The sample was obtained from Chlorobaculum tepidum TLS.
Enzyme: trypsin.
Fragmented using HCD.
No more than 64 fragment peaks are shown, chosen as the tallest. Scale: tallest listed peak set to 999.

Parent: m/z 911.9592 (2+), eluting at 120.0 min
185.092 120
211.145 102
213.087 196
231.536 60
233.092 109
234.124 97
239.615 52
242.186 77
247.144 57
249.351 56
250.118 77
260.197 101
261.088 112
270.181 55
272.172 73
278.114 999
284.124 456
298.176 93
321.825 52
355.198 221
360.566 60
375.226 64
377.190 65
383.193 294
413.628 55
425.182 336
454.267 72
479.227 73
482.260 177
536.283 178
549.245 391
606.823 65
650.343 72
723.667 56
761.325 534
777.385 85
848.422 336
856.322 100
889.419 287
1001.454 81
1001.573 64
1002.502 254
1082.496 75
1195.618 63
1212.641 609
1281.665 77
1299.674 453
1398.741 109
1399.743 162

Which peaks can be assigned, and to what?
549.25 is y4, 761.33 is y6, 889.42 is y7, 1002.50 is y8, 1212.64 is y10, 606.82 is y10^2+, 1299.67 is y11, 650.34 is y11^2+, 1398.74 is y12, 278.11 is b2, 425.18 is b3, 1195.62 is y10-NH3, 1281.67 is y11-H2O, 261.09 is b2-NH3, 250.12 is a2, 185.09 is internal SP, 211.15 is internal PI, 213.09 is internal PD, 242.19 is internal IK, 247.14 is internal FV, 298.18 is internal SPI, 454.27 is internal IKPD, 1399.74 is y12 M+1

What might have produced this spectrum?
YNFVSPIIKPDNMER (secure)

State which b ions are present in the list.
b2 and b3.

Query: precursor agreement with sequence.
The error is -2.5 ppm, given a calculated m/z of 911.9615.

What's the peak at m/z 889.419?
m/z 889.419 corresponds to y7, i.e. the last 7 residues (KPDNMER), charge 1+.